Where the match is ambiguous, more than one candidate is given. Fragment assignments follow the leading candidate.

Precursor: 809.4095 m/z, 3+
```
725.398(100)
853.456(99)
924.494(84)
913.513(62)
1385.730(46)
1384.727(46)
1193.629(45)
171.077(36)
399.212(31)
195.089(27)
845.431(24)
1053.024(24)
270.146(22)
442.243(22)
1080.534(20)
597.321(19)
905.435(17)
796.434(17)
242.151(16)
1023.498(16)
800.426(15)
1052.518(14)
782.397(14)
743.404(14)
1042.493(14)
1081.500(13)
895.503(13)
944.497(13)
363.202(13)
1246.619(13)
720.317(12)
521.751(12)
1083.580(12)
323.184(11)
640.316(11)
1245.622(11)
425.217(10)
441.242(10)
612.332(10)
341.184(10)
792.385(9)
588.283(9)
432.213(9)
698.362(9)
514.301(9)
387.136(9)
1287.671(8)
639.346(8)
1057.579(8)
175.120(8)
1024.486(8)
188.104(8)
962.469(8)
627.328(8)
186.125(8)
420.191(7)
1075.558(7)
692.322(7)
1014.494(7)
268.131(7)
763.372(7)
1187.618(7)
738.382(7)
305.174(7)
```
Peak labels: 175.120 -> y1 | 399.212 -> y3 | 627.328 -> y5 | 698.362 -> y6 | 845.431 -> y7 | 944.497 -> y8 | 1057.579 -> y9 | 1287.671 -> y11 | 1384.727 -> y12 | 1052.518 -> y18^2 | 195.089 -> b2 | 323.184 -> b3 | 905.435 -> b8 | 1042.493 -> b9 | 521.751 -> b9^2 | 305.174 -> b3-H2O | 1024.486 -> b9-H2O | 782.397 -> b14-H2O^2 | 1014.494 -> a9 | 387.136 -> int(PEC[+57.0215]) | 720.317 -> int(PEC[+57.0215]PVH) | 1053.024 -> y18^2+i | 1385.730 -> y12+i
Rank 1: HGKPEC[+57.0215]PVHPTELVFALDHSR
Reliability: almost certain
Calculated monoisotopic mass: 2425.1961 Da | Precursor error: +4.4 ppm | Bond coverage: 12 of 20 | Protein match: Collagen alpha-6(VI) chain (COL6A6, A6NMZ7) | Location: 1746-1766 | Organism: Homo sapiens | Neutral mass: 2425.207 Da | Order not fixed by the main ion series: H1-G2, P4-V8, T11-E12, L17-D18, H19-S20

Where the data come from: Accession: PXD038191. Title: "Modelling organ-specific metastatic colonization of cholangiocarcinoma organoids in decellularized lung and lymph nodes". This sample is of Homo sapiens origin. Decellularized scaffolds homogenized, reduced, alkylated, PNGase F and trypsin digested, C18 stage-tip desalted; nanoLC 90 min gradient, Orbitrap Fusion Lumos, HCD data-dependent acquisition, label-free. Protease used: trypsin. Acquisition details: instrument Orbitrap Fusion Lumos, fragmentation HCD.